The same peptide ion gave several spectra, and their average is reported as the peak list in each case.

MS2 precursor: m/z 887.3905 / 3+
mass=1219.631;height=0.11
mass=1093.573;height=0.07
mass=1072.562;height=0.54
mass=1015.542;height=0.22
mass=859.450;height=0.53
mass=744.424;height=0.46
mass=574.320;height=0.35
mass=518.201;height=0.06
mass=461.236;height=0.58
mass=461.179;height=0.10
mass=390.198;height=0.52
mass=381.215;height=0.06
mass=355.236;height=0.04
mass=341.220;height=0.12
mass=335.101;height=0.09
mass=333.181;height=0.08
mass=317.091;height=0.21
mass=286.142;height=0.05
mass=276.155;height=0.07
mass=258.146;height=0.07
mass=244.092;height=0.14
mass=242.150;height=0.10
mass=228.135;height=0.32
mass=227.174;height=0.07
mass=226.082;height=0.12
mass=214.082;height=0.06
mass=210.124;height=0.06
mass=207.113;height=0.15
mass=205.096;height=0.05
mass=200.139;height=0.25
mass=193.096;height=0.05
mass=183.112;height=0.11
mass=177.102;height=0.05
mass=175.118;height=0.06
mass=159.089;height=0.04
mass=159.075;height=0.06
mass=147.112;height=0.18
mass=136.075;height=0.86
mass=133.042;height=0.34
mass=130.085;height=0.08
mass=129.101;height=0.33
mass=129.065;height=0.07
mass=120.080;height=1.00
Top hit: SSC(+57.02)YSFGSGGGYGSSFGGVDGLLAGGEK (0.90)
Modifications: carbamidomethylation on C3; Monoisotopic mass: 2659.1497 Da; Bonds covered: 11 of 27; From protein: Keratin, type I cytoskeletal 17 (KRT17, Q04695); Position in protein: 58-85; Stretches of unproven order: S1-C3, Y4-S15, G18-V19, G21-L22
Ions assigned: imm. F = 120.080, imm. Y = 136.075, y5 = 461.236, y12 = 1072.562, y9 = 859.450, y4 = 390.198, y8 = 744.424, y6 = 574.320, imm. C(cam) = 133.042, y1-H2O = 129.101, y11 = 1015.542, b3-H2O = 317.091, y1 = 147.112, int(GGE) = 244.092, int(GGE-H2O) = 226.082, y13 = 1219.631, int(LAG) = 242.150, b3 = 335.101, y1-NH3 = 130.085, int(AG) = 129.065, int(LL) = 227.174, y2-H2O = 258.146, y2 = 276.155, int(FG) = 205.096, int(FG-CO) = 177.102, int(DGL) = 286.142, int(GLLA) = 355.236

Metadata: The sample was taken from Homo sapiens. The fragmentation method was HCD.